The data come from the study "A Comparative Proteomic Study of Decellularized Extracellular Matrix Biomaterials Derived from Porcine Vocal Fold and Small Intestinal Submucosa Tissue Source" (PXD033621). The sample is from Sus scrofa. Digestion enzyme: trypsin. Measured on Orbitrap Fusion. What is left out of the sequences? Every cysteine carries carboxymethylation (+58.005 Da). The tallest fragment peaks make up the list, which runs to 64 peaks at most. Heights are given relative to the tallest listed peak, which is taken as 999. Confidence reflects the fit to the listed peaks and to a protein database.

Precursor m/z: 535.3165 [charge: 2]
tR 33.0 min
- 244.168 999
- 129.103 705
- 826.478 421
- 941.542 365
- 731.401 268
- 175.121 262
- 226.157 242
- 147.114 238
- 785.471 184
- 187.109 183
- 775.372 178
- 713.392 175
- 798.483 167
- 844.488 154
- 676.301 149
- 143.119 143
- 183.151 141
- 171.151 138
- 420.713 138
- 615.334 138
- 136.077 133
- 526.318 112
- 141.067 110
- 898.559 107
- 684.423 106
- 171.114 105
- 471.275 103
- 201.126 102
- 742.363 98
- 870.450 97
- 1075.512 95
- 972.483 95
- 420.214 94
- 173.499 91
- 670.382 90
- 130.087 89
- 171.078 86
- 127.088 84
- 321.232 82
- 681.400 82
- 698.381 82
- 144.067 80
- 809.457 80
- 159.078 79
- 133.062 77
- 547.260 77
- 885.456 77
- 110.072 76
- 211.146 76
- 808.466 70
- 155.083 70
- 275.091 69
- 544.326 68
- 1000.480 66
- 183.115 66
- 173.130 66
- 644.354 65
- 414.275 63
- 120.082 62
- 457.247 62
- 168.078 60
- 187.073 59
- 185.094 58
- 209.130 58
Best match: KPLSTEGIPK (99%)
Chemical formula: C48H84N12O15
Calculated mass: 1068.6179 Da
Intensity explained: 49%
Bonds covered: 7 of 9
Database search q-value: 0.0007
Taxon: Sus scrofa
Residues the ladder does not order: S4-E6
Fragment matches:
  129.103 y1-H2O
  130.087 y1-NH3
  147.114 y1
  209.130 b2-NH3
  226.157 b2
  244.168 y2
  321.232 b3-H2O
  414.275 y4
  471.275 y9^2
  526.318 parent-H2O^2
  713.392 b7
  731.401 y7
  798.483 a8
  808.466 b8-H2O
  809.457 b8-NH3
  826.478 b8
  844.488 y8
  941.542 y9